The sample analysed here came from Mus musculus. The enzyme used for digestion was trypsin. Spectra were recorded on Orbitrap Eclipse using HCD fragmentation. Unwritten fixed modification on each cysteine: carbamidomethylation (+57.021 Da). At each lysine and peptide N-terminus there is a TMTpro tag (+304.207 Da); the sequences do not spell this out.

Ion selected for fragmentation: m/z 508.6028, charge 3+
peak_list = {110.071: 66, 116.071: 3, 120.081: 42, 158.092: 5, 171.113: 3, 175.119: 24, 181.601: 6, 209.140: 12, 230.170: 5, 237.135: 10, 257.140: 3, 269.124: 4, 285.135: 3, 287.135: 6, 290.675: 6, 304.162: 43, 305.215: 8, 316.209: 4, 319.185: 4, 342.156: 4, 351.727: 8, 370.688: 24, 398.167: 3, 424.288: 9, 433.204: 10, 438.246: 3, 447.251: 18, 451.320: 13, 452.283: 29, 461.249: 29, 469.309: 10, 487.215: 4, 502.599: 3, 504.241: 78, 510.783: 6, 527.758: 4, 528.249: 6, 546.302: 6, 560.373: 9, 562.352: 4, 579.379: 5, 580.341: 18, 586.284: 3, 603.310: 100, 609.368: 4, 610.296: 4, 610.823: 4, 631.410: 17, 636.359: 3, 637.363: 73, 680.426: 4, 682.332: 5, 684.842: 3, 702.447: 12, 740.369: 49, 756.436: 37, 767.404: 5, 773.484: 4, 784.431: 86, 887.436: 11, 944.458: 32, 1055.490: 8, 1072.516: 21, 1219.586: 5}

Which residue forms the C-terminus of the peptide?
Arginine, symbol R.

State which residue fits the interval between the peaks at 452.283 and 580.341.
The gap amounts to 128.058; the matching residue is glutamine (Q) at residue mass 128.059.

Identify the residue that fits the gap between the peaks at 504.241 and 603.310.
The residue mass of valine (V) is 99.068, which matches the gap of 99.069.

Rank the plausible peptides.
{"FQGFHVAEER": "99%"}

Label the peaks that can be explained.
175.119 [y1], 304.162 [y2], 433.204 [y3], 504.241 [y4], 603.310 [y5], 740.369 [y6], 370.688 [y6++], 887.436 [y7], 944.458 [y8], 1072.516 [y9], 452.283 [b1], 580.341 [b2], 637.363 [b3], 784.431 [b4], 461.249 [b5++], 510.783 [b6++], 546.302 [b7++], 610.823 [b8++], 158.092 [y1-NH3], 287.135 [y2-NH3], 487.215 [y4-NH3], 586.284 [y5-NH3], 1055.490 [y9-NH3], 527.758 [y9-H2O++], 528.249 [y9-NH3++], 767.404 [b4-NH3], 424.288 [a1], 609.368 [a3], 756.436 [a4], 502.599 [p-H2O+++], 171.113 [internal-VA], 209.140 [internal-HV-CO], 237.135 [internal-HV], 257.140 [internal-FH-CO], 285.135 [internal-FH], 342.156 [internal-GFH], 110.071 [immonium H], 120.081 [immonium F], 305.215 [intact tag]

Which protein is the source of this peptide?
1-phosphatidylinositol 4,5-bisphosphate phosphodiesterase (Plcb4, Q91UZ1), residues 577 to 586.

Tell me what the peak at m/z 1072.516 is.
m/z 1072.516, ion y9, the last 9 residues (QGFHVAEER), charge 1+.